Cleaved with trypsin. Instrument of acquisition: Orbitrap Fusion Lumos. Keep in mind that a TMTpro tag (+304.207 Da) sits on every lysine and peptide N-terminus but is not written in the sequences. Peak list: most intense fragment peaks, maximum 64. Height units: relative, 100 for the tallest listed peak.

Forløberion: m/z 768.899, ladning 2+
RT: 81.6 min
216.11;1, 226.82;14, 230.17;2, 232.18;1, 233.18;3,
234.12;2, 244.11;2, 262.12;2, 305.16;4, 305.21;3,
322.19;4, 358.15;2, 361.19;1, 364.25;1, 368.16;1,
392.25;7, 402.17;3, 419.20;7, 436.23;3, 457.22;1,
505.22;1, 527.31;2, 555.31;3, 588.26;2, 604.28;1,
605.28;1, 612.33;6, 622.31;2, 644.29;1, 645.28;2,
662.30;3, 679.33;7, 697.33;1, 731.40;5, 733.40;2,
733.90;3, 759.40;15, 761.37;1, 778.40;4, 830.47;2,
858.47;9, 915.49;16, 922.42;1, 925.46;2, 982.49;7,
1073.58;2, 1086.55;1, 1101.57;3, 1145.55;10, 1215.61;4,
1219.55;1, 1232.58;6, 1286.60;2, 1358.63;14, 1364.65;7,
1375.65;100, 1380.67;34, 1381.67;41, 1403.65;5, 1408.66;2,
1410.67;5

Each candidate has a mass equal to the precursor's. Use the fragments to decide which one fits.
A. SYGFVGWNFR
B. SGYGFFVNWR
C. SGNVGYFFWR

Choice A (SYGFVGWNFR).

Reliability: 99%
Peak annotations:
- 305.16: y2-NH3
- 305.21: cleaved tag
- 322.19: y2
- 358.15: internal GWN
- 361.19: internal GFVG
- 364.25: a1
- 368.16: internal YGF
- 392.25: b1
- 419.20: y3-NH3
- 436.23: y3
- 457.22: internal VGWN
- 505.22: internal GWNF
- 527.31: a2
- 555.31: b2
- 605.28: y4-NH3
- 612.33: b3
- 622.31: y4
- 662.30: y5-NH3
- 679.33: y5
- 731.40: a4
- 759.40: b4
- 761.37: y6-NH3
- 778.40: y6
- 830.47: a5
- 858.47: b5
- 915.49: b6
- 925.46: y7
- 982.49: y8
- 1073.58: a7
- 1101.57: b7
- 1145.55: y9
- 1215.61: b8